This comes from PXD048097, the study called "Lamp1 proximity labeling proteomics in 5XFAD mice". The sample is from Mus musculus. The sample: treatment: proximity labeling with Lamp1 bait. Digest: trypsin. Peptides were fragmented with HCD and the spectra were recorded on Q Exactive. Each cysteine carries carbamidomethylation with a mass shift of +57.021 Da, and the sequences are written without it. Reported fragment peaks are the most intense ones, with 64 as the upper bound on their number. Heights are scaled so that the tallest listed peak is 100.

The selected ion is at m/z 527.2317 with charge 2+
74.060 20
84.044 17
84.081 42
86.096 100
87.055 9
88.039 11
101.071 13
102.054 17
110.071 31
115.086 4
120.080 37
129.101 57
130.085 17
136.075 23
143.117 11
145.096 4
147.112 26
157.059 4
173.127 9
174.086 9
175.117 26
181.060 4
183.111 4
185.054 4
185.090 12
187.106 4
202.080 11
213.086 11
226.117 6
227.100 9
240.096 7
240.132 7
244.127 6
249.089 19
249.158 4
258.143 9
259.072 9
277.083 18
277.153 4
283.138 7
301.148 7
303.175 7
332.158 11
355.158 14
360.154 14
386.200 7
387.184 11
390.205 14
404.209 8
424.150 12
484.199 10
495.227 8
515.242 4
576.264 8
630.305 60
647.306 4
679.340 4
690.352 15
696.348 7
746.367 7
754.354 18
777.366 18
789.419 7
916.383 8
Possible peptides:
1. M(+15.99)EFPEQEK | 0.99
Modified residues: oxidation on M1 | Chemical formula: C45H68N10O17S | Calculated mass: 1052.4485 Da | Precursor error: +0.4 ppm | Share of listed intensity explained: 50% | Bonds covered: 4 of 7 | Protein match: Microtubule-associated protein 2 (Map2, P20357) | Position in protein: 159-166 | Taxon: Mus musculus | Measured neutral mass: 1052.449 Da | Order taken from the database: M1-E2, P4-E5, Q6-E7
Ions assigned:
84.04  imm(E-H2O)
84.08  imm(K-NH3)
101.07  imm(Q)
102.05  imm(E)
120.08  imm(F)
129.10  y1-H2O
130.09  y1-NH3
147.11  y1
213.09  b2-CH4SO
249.09  a2
258.14  y2-H2O
259.07  b2-H2O
277.08  b2
355.16  internal PEQ
360.15  b3-CH4SO
386.20  y3-H2O
387.18  y3-NH3
404.21  y3
424.15  b3
484.20  internal PEQE
495.23  precursor-CH4SO++
515.24  y4-H2O
630.31  y5
777.37  y6